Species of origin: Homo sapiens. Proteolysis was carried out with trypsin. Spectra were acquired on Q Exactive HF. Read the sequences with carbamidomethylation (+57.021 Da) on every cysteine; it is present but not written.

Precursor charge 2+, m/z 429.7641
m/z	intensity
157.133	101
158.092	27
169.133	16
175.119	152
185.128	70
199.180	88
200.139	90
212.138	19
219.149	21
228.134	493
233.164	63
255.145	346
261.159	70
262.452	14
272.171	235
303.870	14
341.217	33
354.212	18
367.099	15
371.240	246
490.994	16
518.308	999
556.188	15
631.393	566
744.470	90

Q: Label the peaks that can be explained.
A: y1 175.119, y4 518.308, y5 631.393, y6 744.470, b2 228.134, b3 341.217, y1-17 158.092, a2 200.139

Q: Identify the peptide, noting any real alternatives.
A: {"NLLTKNR": "high"}

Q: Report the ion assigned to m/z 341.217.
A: m/z: 341.217 | Ion: b3 | Description: the first 3 residues (NLL), charge 1+

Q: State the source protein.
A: Exportin-7 (XPO7, Q9UIA9), residues 1049 to 1055.

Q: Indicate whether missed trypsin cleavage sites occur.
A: Cleavage did not occur after K5; the total is 1.

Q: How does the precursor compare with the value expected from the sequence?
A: The m/z should be 429.7614 in theory, so the error is +6.2 ppm.